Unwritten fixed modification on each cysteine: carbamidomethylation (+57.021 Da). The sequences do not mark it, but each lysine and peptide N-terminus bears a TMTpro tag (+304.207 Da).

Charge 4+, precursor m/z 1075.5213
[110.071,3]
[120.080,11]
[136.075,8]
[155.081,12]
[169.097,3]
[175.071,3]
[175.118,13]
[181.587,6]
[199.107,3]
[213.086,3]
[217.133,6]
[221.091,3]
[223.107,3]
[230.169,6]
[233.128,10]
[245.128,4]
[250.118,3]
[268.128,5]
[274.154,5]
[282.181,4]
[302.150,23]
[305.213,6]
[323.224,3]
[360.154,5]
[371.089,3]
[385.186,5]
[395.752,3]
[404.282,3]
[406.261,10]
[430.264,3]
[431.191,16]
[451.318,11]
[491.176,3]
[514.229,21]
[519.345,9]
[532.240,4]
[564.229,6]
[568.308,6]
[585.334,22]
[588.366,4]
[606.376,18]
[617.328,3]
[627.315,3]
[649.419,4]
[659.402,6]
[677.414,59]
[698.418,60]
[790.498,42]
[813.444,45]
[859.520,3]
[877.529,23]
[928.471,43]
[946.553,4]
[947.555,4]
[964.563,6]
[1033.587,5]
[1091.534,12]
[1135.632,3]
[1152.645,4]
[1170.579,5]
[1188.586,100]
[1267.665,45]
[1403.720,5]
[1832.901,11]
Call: TLSAISSSTDPTSYDGFGPFMPGFETIPYN[Deamidated]DLPALER
How sure: probable, 90%
Could also be: none in contention
Mods: deamidation on N30
Precursor error: -0.4 ppm
Share of listed intensity explained: 86%
Backbone bonds with an ion: 17 of 36
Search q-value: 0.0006
Taxon: Mus musculus
Order taken from the database: S8-T9, P11-M21, P22-I27, P33-E36
Identified fragments: imm. F (120.080), imm. Y (136.075), GP internal (155.081), PA internal (169.097), SS internal (175.071), y1 (175.118), PT internal (199.107), DP internal (213.086), PF-CO internal (217.133), PF internal (245.128), LPA internal (282.181), FGP internal (302.150), tag ion (305.213), b1 (406.261), PGFE internal (431.191), PYN[Deamidated]D internal (491.176), b2 (519.345), PGFET internal (532.240), PTSYD internal (564.229), y5-NH3 (568.308), y5 (585.334), b3-H2O (588.366), b3 (606.376), a4 (649.419), b4-H2O (659.402), b4 (677.414), y6 (698.418), b5 (790.498), y7 (813.444), b6-H2O (859.520), b6 (877.529), y8 (928.471), b7-H2O (946.553), b7-H2O M+1 (947.555), b7 (964.563), b8-H2O (1033.587), y9 (1091.534), b9 (1152.645), y10-H2O (1170.579), y10 (1188.586), b10 (1267.665), y16 (1832.901)

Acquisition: Organism of origin: Mus musculus. The proteins underwent trypsin digestion. Which instrument? Orbitrap Fusion Lumos.